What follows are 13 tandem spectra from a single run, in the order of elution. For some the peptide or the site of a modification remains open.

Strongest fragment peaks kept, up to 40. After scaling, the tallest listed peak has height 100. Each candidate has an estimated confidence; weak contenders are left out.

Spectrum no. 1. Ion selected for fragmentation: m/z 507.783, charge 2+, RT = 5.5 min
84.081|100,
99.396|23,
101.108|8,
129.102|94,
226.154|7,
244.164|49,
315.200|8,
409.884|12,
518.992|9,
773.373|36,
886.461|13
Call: KLNESQAPK
Match confidence: 0.95
Explained peaks: 84.081 [Imm-K-NH3] | 101.108 [a(1)] | 129.102 [y(1)-H2O] | 226.154 [y(2)-H2O] | 244.164 [y(2)] | 315.200 [y(3)] | 773.373 [y(7)] | 886.461 [y(8)]

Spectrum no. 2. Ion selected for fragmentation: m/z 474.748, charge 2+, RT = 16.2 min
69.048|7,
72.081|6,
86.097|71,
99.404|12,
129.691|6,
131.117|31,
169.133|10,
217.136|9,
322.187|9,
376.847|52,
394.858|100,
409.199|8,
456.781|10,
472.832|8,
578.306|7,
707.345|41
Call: LQEQQFR
Match confidence: 0.75
Alternative assignments: something unlisted [0.25]
Explained peaks: 86.097 [Imm-L/I] | 322.187 [y(2)] | 409.199 [y(6)-H2O++] | 578.306 [y(4)] | 707.345 [y(5)]

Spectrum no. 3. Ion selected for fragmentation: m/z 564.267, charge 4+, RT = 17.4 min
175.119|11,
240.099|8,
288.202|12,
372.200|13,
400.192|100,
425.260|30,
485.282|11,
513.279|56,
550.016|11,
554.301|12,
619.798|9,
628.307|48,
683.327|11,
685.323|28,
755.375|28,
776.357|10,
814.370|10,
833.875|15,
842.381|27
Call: unknown

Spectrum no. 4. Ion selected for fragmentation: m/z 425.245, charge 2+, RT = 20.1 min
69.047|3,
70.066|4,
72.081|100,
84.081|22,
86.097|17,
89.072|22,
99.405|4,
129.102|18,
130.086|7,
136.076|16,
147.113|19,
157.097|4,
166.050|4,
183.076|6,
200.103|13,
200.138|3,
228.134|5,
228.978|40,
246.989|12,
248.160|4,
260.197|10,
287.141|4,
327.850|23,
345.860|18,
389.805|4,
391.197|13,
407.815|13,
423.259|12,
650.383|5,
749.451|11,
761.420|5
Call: AQNLYIK
Match confidence: 0.80
Alternative assignments: something unlisted [0.20]
Explained peaks: 84.081 [Imm-K-NH3] | 86.097 [Imm-L/I] | 129.102 [y(1)-H2O] | 130.086 [y(1)-NH3] | 136.076 [Imm-Y] | 147.113 [y(1)] | 183.076 [b(2)-NH3] | 200.103 [b(2)] | 260.197 [y(2)] | 391.197 [internal-NLY] | 423.259 [y(3)] | 650.383 [y(5)] | 761.420 [y(6)-NH3]

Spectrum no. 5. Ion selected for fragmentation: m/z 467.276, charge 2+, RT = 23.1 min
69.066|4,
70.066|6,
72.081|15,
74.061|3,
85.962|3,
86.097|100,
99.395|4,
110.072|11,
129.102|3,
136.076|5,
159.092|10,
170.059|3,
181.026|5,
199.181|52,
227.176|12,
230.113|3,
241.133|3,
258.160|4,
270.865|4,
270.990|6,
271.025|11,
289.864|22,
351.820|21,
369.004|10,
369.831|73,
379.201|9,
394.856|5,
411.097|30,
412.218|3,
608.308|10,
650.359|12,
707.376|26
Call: no confident match

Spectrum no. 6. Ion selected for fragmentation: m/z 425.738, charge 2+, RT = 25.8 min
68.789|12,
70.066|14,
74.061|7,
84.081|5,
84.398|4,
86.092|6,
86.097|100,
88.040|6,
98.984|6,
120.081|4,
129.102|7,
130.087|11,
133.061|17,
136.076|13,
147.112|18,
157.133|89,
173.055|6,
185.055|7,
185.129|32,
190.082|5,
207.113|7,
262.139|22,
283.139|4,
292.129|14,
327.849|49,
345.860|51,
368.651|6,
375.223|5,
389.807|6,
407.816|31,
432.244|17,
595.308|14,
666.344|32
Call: unknown

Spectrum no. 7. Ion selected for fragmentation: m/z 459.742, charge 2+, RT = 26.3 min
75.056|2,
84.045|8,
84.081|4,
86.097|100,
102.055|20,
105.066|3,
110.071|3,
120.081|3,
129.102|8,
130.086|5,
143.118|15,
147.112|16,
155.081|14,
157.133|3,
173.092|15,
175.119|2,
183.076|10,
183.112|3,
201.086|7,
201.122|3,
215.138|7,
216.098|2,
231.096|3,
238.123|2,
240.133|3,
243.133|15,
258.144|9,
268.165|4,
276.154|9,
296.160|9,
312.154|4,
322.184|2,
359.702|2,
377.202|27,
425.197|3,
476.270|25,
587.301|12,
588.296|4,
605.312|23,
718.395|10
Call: EALEVTEK
Match confidence: 0.99
Explained peaks: 84.045 [Imm-E-H2O] | 84.081 [Imm-K-NH3] | 86.097 [Imm-L/I] | 102.055 [a(1)] | 129.102 [y(1)-H2O] | 130.086 [y(1)-NH3] | 147.112 [y(1)] | 173.092 [a(2)] | 183.076 [b(2)-H2O] | 183.112 [internal-VT-H2O] | 201.086 [b(2)] | 201.122 [internal-VT] | 215.138 [internal-LE-CO] | 231.096 [internal-TE] | 243.133 [internal-LE] | 258.144 [y(2)-H2O] | 276.154 [y(2)] | 296.160 [b(3)-H2O] | 359.702 [y(6)++] | 377.202 [y(3)] | 476.270 [y(4)] | 587.301 [y(5)-H2O] | 605.312 [y(5)] | 718.395 [y(6)]

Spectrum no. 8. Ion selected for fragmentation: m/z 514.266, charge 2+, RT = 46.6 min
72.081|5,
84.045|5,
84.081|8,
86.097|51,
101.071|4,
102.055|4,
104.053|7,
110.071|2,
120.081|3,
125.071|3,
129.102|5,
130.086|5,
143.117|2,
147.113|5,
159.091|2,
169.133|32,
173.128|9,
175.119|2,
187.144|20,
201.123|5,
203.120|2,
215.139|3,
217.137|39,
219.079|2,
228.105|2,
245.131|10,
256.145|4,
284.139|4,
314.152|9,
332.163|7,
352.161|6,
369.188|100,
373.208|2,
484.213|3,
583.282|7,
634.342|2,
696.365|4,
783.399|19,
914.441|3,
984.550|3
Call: none found

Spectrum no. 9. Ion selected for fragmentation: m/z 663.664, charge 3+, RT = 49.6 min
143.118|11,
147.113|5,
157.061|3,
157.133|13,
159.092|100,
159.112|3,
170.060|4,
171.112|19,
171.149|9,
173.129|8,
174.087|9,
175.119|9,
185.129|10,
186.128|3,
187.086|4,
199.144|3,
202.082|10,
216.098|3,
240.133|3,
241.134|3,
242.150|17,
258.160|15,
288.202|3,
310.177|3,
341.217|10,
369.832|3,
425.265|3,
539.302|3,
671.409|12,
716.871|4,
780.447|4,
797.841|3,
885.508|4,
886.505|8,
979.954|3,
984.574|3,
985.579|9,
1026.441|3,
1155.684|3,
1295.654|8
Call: not identified

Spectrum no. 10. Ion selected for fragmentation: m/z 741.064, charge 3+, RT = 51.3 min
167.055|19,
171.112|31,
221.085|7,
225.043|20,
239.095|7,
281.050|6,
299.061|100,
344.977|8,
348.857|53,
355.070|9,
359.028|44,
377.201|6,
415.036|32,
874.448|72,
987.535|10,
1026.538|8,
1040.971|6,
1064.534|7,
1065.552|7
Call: VAINTEEVQHLIPAESLTEK
Match confidence: 0.60
Alternative assignments: something unlisted [0.40]
Explained peaks: 171.112 [b(2)] | 377.201 [y(3)] | 874.448 [y(8)] | 987.535 [y(9)]

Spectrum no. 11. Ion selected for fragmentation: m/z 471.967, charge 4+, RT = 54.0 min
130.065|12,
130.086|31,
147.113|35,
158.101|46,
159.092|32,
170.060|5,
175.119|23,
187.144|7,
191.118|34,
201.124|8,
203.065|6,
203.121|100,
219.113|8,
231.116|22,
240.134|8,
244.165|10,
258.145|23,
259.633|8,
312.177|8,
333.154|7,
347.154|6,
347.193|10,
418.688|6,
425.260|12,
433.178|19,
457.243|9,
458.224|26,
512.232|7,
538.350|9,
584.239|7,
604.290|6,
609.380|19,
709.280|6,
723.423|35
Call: not identified

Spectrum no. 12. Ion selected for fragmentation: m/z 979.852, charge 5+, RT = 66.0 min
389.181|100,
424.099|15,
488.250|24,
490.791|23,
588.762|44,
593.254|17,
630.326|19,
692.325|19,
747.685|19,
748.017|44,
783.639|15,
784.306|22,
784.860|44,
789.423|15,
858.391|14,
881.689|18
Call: not identified

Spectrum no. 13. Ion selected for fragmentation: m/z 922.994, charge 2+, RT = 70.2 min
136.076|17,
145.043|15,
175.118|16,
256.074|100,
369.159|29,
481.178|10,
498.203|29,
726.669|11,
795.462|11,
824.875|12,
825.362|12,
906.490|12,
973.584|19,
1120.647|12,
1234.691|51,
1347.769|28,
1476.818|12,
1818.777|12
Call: not identified

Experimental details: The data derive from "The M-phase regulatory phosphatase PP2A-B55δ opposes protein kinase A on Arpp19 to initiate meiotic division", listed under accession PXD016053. The sample was sourced from Xenopus laevis. Cleavage enzyme: trypsin. Spectra from Q Exactive Plus.